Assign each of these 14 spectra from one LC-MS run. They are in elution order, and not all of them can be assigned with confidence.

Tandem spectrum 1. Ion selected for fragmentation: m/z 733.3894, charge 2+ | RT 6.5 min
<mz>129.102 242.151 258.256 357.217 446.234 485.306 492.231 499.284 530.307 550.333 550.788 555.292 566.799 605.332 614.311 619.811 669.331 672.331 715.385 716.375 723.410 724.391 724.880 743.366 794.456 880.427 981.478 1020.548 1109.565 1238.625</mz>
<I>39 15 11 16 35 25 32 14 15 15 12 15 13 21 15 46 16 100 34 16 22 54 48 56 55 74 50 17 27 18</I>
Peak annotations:
* 672.33 = y6
* 880.43 = y8
* 743.37 = y7
* 794.46 = b7
* 724.39 = precursor-18(2+)
* 981.48 = y9
* 724.88 = precursor-17(2+)
* 619.81 = y11(2+)
* 446.23 = y4
* 1109.57 = y10
* 485.31 = b4
* 723.41 = b6
* 1238.63 = y11
* 1020.55 = b9
* 357.22 = b3
* 555.29 = y10(2+)
* 550.79 = b10-17(2+)
Rank 1: KVEKTHAPEPSSR
Confidence: 99%
Could also be: none found

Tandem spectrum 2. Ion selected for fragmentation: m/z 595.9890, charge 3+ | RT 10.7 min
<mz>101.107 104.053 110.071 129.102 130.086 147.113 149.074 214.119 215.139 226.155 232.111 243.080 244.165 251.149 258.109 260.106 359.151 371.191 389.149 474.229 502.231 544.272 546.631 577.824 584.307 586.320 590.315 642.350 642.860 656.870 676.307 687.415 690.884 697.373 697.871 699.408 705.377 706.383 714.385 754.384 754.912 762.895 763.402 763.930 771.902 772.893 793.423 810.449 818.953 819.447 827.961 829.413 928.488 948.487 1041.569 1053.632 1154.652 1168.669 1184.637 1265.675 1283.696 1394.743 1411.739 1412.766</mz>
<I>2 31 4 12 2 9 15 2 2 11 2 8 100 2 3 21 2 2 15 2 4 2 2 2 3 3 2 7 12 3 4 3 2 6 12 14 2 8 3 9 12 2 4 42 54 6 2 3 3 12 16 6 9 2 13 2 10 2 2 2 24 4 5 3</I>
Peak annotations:
* 244.17 = y2
* 771.90 = b13(2+)
* 763.93 = y13(2+)
* 104.05 = immonium M
* 260.11 = b2
* 827.96 = y14(2+)
* 389.15 = b3
* 699.41 = y12(2+)
* 642.86 = y11(2+)
* 819.45 = y14-17(2+)
* 129.10 = y1-18
* 226.16 = y2-18
* 147.11 = y1
* 243.08 = b2-17
* 502.23 = b4
* 763.40 = b13-18(2+) iso1
* 818.95 = y14-18(2+)
* 584.31 = y5-18
* 258.11 = int. QE
* 714.39 = b6
* 586.32 = y10(2+)
* 656.87 = b11(2+)
* 1184.64 = b10
* 705.38 = b12-18(2+)
* 130.09 = y1-17
* 101.11 = immonium K
* 762.90 = b13-18(2+)
* 232.11 = a2
* 590.32 = precursor-17(3+)
* 371.19 = int. QEI
Rank 1: MQEIIVREGKKDDPK
Confidence: 99%
Could also be: none found

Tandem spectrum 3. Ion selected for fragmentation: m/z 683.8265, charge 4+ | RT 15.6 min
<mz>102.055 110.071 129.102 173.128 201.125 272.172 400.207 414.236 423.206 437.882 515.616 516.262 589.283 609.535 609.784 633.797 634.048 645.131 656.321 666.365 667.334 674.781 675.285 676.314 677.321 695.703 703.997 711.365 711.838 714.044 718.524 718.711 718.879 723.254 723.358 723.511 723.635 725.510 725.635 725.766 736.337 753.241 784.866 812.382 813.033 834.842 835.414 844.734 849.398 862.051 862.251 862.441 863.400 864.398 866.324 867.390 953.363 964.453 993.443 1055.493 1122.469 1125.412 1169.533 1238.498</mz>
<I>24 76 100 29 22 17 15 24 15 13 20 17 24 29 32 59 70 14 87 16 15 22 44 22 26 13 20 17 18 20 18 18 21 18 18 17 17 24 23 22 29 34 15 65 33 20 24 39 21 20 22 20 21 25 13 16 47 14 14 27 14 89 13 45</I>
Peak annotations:
* 129.10 = y1-18
* 656.32 = y12(2+)
* 110.07 = immonium H
* 634.05 = y23(4+) iso1
* 812.38 = y22(3+)
* 633.80 = y23(4+)
* 844.73 = y23(3+)
* 609.78 = y22(4+) iso1
* 609.54 = y22(4+)
* 173.13 = a2
* 1055.49 = y19(2+)
* 102.06 = immonium E
* 201.13 = b2
* 849.40 = y15(2+)
* 704.00 = y19(3+)
* 711.84 = y13-17(2+)
* 784.87 = y14(2+)
* 423.21 = int. PPPM
* 400.21 = y7(2+)
* 1169.53 = y21(2+)
* 437.88 = y12(3+)
Rank 1: VTPPPMPSEVEEQPGKDDSGHNEKK
Confidence: 90%
Could also be: none found

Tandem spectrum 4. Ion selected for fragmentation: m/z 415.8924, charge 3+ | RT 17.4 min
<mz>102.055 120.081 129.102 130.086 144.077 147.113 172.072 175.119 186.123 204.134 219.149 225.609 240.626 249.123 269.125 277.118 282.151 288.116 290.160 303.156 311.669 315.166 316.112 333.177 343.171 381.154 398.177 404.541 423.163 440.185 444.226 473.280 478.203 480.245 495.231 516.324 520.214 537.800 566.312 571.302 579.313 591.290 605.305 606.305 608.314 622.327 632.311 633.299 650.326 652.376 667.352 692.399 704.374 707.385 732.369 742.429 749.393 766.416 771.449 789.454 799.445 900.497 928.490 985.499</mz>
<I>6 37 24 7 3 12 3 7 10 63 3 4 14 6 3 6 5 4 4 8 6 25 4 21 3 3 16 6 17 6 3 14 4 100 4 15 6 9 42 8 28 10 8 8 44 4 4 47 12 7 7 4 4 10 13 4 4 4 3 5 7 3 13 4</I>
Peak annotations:
* 480.25 = y4
* 204.13 = y2
* 566.31 = y10(2+)
* 120.08 = immonium F
* 579.31 = y5
* 315.17 = y3-18
* 129.10 = y1-18
* 333.18 = y3
* 240.63 = y4(2+)
* 473.28 = y8(2+)
* 650.33 = b6-17
* 147.11 = y1
* 186.12 = y2-18
* 537.80 = y9(2+)
* 130.09 = y1-17
* 667.35 = b6
* 277.12 = int. FE
* 249.12 = int. FE-28
* 440.19 = b4-17
* 102.06 = immonium E
* 789.45 = y7
* 692.40 = y6
* 290.16 = y5(2+)
* 766.42 = b7
* 749.39 = b7-17
* 144.08 = a2
* 269.13 = b5-17(2+)
* 172.07 = b2
* 343.17 = int. GER
Rank 1: NGERPLVFEGK
Confidence: 99%
Could also be: none found

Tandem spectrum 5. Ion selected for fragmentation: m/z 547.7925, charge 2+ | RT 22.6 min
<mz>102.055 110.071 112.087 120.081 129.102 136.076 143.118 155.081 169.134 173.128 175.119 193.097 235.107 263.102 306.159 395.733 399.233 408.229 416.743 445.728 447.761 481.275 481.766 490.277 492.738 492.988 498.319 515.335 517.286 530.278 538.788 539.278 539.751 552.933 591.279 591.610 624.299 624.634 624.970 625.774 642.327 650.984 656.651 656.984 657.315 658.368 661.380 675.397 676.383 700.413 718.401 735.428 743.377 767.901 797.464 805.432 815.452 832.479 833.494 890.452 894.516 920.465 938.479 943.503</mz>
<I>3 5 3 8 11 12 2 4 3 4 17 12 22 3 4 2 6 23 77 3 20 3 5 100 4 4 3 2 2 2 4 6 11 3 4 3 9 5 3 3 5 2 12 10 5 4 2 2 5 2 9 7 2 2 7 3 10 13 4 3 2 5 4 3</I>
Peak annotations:
* 490.28 = y8(2+)
* 416.74 = y7(2+)
* 408.23 = y7-17(2+)
* 235.11 = a2
* 175.12 = y1
* 832.48 = y7
* 136.08 = immonium Y
* 815.45 = y7-17
* 718.40 = y6-17
* 120.08 = immonium F
* 735.43 = y6
* 539.28 = precursor-17(2+)
* 481.77 = y8-17(2+)
* 920.47 = b8
* 658.37 = int. PGYALR
* 155.08 = int. PG
* 538.79 = precursor-18(2+)
* 112.09 = immonium R-17
* 498.32 = y4-17
* 263.10 = b2
* 661.38 = y5-17
* 515.34 = y4
Rank 1: DFPGYALRR
Confidence: 98%
Could also be: none found

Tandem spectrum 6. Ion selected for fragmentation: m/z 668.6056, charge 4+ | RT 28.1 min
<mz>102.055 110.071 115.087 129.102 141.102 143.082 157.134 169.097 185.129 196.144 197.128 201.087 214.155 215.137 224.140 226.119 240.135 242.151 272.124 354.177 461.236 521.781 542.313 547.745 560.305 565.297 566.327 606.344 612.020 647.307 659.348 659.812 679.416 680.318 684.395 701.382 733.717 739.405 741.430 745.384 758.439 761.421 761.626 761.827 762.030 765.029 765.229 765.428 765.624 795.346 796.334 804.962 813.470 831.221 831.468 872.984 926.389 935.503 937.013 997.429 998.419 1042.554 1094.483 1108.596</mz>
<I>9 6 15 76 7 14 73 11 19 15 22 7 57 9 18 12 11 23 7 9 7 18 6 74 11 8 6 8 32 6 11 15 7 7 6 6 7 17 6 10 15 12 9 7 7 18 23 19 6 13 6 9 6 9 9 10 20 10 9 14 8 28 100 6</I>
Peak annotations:
* 1042.55 = y18-18(2+)
* 739.41 = y19(3+)
* 115.09 = a2
* 143.08 = b2
* 872.98 = y15(2+)
* 937.01 = y16(2+)
* 102.06 = immonium E
* 272.12 = b3
* 701.38 = y18(3+)
* 1108.60 = y19(2+)
* 647.31 = y5
Rank 1: AAEALNTQQSLTNKLAEKLTDQQR
Confidence: 90%
Could also be: none found
Another precursor seems to contribute: QLPAMDDAFAEK (2+), giving b2 242.15, y5 565.30, y8 926.39, y9 997.43, y10 1094.48

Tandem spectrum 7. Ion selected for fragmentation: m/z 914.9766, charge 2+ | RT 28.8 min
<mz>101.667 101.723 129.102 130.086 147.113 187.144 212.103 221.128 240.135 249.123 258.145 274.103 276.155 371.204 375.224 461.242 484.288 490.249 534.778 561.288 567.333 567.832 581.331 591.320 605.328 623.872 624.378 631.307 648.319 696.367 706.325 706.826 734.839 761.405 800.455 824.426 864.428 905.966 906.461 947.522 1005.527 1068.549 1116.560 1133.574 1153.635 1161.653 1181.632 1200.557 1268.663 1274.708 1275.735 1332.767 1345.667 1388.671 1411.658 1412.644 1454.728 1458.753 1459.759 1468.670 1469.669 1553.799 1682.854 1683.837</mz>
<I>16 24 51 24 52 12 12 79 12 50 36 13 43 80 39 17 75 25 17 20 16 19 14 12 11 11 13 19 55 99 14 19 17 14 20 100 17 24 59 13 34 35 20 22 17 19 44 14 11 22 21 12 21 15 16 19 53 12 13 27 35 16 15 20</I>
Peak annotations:
* 824.43 = b7
* 696.37 = b6
* 371.20 = b3
* 484.29 = b4
* 906.46 = precursor-17(2+)
* 648.32 = y6
* 1454.73 = b13
* 147.11 = y1
* 129.10 = y1-18
* 1181.63 = b10
* 276.16 = y2
* 375.22 = y3
* 258.15 = y2-18
* 1068.55 = b9
* 1005.53 = y9
* 490.25 = y4
* 905.97 = precursor-18(2+)
* 130.09 = y1-17
* 1133.57 = y10
* 1345.67 = y12
* 1116.56 = y10-17
* 561.29 = y5
* 631.31 = int. PFISAD
* 1153.64 = a10
* 461.24 = b8(2+)
* 534.78 = b9(2+)
* 1553.80 = b14
* 1682.85 = b15
* 761.41 = y7
* 1459.76 = y13 iso1
* 274.10 = int. SAD
* 1458.75 = y13
* 591.32 = b10(2+)
* 1268.66 = b11
Rank 1: RVDIPDQPFISADVEK
Confidence: 99%
Could also be: none found

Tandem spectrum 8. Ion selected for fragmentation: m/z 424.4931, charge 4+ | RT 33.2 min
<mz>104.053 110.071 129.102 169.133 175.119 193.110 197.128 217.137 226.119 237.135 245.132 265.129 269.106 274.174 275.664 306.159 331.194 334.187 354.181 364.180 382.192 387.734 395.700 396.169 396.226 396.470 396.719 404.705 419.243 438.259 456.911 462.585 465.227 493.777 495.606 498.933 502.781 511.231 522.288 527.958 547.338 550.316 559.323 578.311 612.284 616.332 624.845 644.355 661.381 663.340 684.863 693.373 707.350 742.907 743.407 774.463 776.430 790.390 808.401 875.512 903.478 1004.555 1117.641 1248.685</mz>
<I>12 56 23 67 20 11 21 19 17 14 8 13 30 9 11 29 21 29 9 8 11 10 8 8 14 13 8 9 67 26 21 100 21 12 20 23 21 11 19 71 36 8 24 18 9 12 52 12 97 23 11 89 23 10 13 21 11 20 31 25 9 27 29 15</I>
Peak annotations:
* 462.59 = y11(3+)
* 661.38 = y5
* 693.37 = y11(2+)
* 527.96 = y13(3+)
* 169.13 = int. PV-28
* 419.24 = y3
* 110.07 = immonium H
* 624.85 = y10(2+)
* 547.34 = y4
* 269.11 = int. HM
* 334.19 = int. PVH
* 1117.64 = y9
* 306.16 = y2
* 1004.56 = y8
* 438.26 = y7(2+)
* 875.51 = y7
* 559.32 = y9(2+)
* 707.35 = int. PVHMIE
* 502.78 = y8(2+)
* 465.23 = int. PVHM
* 197.13 = int. PV
* 774.46 = y6
* 331.19 = y5(2+)
* 175.12 = y1
* 495.61 = y12(3+)
* 217.14 = int. MI-28
* 578.31 = b5
* 1248.69 = y10
* 237.14 = int. VH
* 743.41 = y12(2+) iso1
* 644.36 = y5-17
* 104.05 = immonium M
* 493.78 = y8-18(2+)
* 616.33 = y10-17(2+)
* 382.19 = int. HMI
* 511.23 = int. HMIE
* 684.86 = y11-17(2+)
* 742.91 = y12(2+)
* 387.73 = y6(2+)
* 903.48 = b8-18
* 274.17 = y4(2+)
* 245.13 = int. MI
* 550.32 = y9-18(2+)
Rank 1: IPVHMIETINKLMR
Confidence: 99%
Could also be: none found

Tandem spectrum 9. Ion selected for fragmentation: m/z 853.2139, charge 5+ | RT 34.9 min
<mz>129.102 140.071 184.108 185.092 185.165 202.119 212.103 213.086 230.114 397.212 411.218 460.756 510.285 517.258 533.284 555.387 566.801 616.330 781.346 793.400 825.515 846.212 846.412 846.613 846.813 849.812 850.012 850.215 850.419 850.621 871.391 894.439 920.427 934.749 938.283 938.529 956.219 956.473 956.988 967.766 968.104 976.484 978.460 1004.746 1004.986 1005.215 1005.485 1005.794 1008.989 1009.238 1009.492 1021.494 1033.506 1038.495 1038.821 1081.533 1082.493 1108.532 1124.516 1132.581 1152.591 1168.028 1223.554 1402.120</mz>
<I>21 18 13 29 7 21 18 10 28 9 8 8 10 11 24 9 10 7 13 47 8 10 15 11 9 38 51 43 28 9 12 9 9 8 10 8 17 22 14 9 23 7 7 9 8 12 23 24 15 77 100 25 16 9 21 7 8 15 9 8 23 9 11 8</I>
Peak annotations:
* 850.01 = precursor-17(5+) iso1
* 793.40 = y6
* 850.22 = precursor-17(5+) iso2
* 849.81 = precursor-17(5+)
* 230.11 = b2
* 850.42 = precursor-17(5+) iso3
* 1021.49 = y8
* 533.28 = y4
* 968.10 = y25(3+) iso1
* 956.47 = b17-17(2+)
* 1038.82 = y27(3+) iso1
* 202.12 = a2
* 212.10 = b2-18
* 1033.51 = b9-17
* 1108.53 = y9
* 871.39 = y15(2+)
* 1223.55 = y10
* 517.26 = b9-17(2+)
* 213.09 = b2-17
* 1038.50 = y27(3+)
* 920.43 = b8-17
* 967.77 = y25(3+)
* 1132.58 = b10-17
* 934.75 = y24(3+)
* 616.33 = b11-17(2+)
* 1081.53 = b19-17(2+)
* 978.46 = y17(2+)
Rank 1: QTPDQRPNIVVIVTDDHSYQTLGTCEKDSPMPYPNFR
Confidence: 90%
Could also be: none found

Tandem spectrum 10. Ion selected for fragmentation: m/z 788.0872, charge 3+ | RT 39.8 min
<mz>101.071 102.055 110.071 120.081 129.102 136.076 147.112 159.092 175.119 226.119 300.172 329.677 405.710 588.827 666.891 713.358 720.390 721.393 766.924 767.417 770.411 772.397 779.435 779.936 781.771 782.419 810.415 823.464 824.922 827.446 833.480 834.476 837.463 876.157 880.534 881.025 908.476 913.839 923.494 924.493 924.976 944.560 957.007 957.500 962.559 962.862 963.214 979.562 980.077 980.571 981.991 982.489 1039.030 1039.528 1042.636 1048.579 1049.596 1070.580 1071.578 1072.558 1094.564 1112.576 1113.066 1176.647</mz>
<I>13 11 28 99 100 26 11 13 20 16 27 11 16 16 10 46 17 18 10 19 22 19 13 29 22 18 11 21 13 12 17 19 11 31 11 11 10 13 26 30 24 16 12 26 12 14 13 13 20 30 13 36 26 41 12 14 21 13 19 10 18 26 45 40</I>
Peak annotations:
* 120.08 = b2-17(2+)
* 779.94 = y15-18(2+)
* 136.08 = immonium Y
* 770.41 = b15(2+)
* 823.46 = y6
* 175.12 = y1
* 1094.56 = y9
* 782.42 = precursor-17(3+)
* 101.07 = immonium Q
* 329.68 = b5(2+)
* 908.48 = b17(2+)
Rank 1: RVMRDQGGLAAIGVDYLQLMR
Confidence: 90%
Could also be: none found

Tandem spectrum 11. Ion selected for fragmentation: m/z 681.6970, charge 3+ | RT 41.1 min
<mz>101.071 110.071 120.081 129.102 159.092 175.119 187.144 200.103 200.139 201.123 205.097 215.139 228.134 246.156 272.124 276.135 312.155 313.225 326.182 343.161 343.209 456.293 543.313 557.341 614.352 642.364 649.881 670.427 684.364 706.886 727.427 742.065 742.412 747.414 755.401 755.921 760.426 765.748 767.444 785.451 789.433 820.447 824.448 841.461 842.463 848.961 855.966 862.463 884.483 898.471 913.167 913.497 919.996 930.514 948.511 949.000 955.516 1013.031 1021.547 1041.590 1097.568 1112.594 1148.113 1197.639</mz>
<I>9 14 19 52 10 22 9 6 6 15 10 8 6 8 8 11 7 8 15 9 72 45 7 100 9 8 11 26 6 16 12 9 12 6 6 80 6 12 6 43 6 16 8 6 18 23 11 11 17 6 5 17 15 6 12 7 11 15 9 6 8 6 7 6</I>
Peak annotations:
* 755.92 = y15(2+)
* 848.96 = y16(2+)
* 175.12 = y1
* 120.08 = immonium F
* 884.48 = y17(2+)
* 920.00 = y18(2+)
* 948.51 = y19(2+)
* 276.14 = b3
* 649.88 = y13(2+)
* 205.10 = b2
* 159.09 = immonium W
* 343.16 = int. AAEA
* 272.12 = int. AAE
* 246.16 = y2
* 200.10 = int. GAA
* 755.40 = b15-17(2+)
* 747.41 = y15-17(2+)
Rank 1: FGAAWPDAARVLGLTAAEAR
Confidence: 90%
Could also be: none found
Another precursor seems to contribute: KAITEALDAKLEEVQAQADKAAVAGVDLTLPAR (5+), giving b2 200.14, b3 313.23, y3 343.21, y4 456.29, b5 543.31, y5 557.34, b6 614.35, y6 670.43, y7 785.45, b8 842.46, b9 913.50, b10 1041.59

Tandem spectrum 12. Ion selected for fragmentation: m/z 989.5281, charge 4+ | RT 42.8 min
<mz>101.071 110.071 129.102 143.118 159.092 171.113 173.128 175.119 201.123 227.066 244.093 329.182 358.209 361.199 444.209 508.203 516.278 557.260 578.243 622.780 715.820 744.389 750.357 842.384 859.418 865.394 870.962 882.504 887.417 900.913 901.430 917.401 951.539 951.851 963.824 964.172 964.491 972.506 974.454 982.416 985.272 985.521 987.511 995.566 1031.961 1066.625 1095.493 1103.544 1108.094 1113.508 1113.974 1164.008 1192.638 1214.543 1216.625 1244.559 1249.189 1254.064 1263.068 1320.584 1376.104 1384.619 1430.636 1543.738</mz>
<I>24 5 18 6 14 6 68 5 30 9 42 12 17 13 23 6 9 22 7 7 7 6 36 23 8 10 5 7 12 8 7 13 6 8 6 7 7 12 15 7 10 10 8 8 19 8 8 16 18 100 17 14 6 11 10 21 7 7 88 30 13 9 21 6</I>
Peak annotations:
* 101.07 = immonium Q
* 842.38 = y8-17
* 1108.09 = b21(2+)
* 129.10 = y1-18
* 358.21 = y3
* 1103.54 = y10
* 972.51 = y9
* 985.52 = precursor-17(4+) iso1
* 985.27 = precursor-17(4+)
* 1216.63 = y11
* 516.28 = y5
* 859.42 = y8
* 1066.63 = b10
* 987.51 = b19(2+)
* 882.50 = b8
* 171.11 = b2
* 744.39 = y7
* 963.82 = y27(3+)
* 143.12 = a2
* 870.96 = y16(2+)
* 110.07 = immonium H
Rank 1: AVENINKIIAPEISGHDATLQPAIDKIMIDLDGTPNK
Confidence: 90%
Could also be: none found
Another precursor seems to contribute: TVQDPTTYDFAGEIWMPEHPYEWR (3+), giving y1 175.12, b2 201.12, b3 329.18, y2 361.20, b4 444.21, y5 750.36, y6 887.42, y8 1113.51, y9 1244.56, y10 1430.64

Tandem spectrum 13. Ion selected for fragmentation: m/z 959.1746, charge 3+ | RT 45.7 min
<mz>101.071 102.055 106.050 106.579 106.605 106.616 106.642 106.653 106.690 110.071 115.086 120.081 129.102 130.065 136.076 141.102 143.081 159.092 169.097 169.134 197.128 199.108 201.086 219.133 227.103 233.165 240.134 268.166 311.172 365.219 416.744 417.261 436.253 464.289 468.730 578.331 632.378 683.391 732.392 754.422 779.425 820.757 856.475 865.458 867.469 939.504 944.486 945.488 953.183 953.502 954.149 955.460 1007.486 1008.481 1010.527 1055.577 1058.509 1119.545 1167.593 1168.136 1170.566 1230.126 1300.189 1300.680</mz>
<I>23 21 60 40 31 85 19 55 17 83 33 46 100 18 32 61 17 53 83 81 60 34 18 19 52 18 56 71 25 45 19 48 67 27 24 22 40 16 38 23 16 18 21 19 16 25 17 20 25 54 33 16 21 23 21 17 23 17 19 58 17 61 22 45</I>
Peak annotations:
* 1230.13 = y22(2+)
* 953.50 = precursor-17(3+)
* 159.09 = immonium W
* 417.26 = b3
* 120.08 = immonium F
* 732.39 = y13(2+)
* 101.07 = immonium Q
* 1010.53 = y17(2+)
* 856.48 = b8
* 102.06 = immonium E
* 865.46 = b15(2+)
* 416.74 = y7(2+)
* 233.17 = a2
Rank 1: FIRPGVGEWQIEGFLANEFISRGPR
Confidence: 60%
Could also be: none found

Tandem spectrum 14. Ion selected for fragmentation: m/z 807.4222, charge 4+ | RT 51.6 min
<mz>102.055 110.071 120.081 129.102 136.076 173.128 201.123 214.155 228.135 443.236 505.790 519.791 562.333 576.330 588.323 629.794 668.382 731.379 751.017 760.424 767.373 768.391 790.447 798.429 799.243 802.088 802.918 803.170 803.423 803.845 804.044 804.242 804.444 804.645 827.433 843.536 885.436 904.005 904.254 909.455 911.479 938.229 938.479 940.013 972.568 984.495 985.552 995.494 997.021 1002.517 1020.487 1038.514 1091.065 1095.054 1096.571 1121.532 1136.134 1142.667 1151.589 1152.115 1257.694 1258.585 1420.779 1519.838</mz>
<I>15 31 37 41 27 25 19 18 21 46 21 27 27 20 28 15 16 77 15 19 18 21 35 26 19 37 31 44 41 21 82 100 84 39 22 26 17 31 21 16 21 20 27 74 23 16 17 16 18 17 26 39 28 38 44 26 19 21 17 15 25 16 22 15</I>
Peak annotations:
* 443.24 = b4
* 803.17 = precursor-17(4+)
* 129.10 = y1-18
* 803.42 = precursor-17(4+) iso1
* 1038.51 = y18(2+)
* 1095.05 = y19(2+)
* 120.08 = immonium F
* 790.45 = b14(2+)
* 110.07 = immonium H
* 802.92 = precursor-18(4+)
* 519.79 = b9(2+)
* 1121.53 = y10
* 1020.49 = y9
* 827.43 = b22(3+)
* 576.33 = b10(2+)
* 1151.59 = y20(2+)
* 668.38 = b6
* 1258.59 = y11
* 629.79 = y11(2+)
* 102.06 = immonium E
Rank 1: NRTAPKEQLLSLLDIFEHTASDLEETQK
Confidence: 90%
Could also be: none found

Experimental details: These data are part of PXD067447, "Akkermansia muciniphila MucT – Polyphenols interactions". The sample originates from Akkermansia muciniphila ATCC BAA-835. The sample: strain: MucT (ATCC BAA-835); material: cells; medium: basal medium; treatment: vehicle control; time: 21 h. Enzymatic digestion was performed using trypsin. Instrument: Orbitrap Exploris 480; fragmentation: HCD.